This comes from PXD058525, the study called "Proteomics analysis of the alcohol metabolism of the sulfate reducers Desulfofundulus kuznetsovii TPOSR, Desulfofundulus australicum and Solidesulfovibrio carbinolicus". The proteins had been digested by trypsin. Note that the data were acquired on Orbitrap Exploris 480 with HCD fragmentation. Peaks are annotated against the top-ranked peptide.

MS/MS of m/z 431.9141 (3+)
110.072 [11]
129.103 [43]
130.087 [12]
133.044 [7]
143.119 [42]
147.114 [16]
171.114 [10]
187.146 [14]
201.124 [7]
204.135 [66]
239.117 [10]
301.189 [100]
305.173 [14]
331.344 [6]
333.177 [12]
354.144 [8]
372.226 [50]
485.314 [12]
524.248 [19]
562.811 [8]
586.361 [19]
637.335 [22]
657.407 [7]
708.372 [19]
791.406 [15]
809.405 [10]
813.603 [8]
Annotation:
* 147.11 = y1
* 204.14 = y2
* 301.19 = y3
* 372.23 = y4
* 485.31 = y5
* 586.36 = y6
* 171.11 = b2
* 524.25 = b5
* 637.34 = b6
* 708.37 = b7
* 129.10 = y1-H2O
* 130.09 = y1-NH3
* 791.41 = b8-H2O
* 143.12 = a2
* 201.12 = internal-VT
* 239.12 = internal-TH
* 354.14 = internal-THD
* 110.07 = imm(H)
Match: AVTHDLATLAPGK (0.99)
Mods: none; Molecular formula: C57H96N16O18; Monoisotopic mass: 1292.7089 Da; Precursor mass error: +9.0 ppm; Bond coverage: 9 of 12; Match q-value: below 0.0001; Protein match: aminomethyltransferase (gcvT, A0A4P6HPX5); Measured neutral mass: 1292.720 Da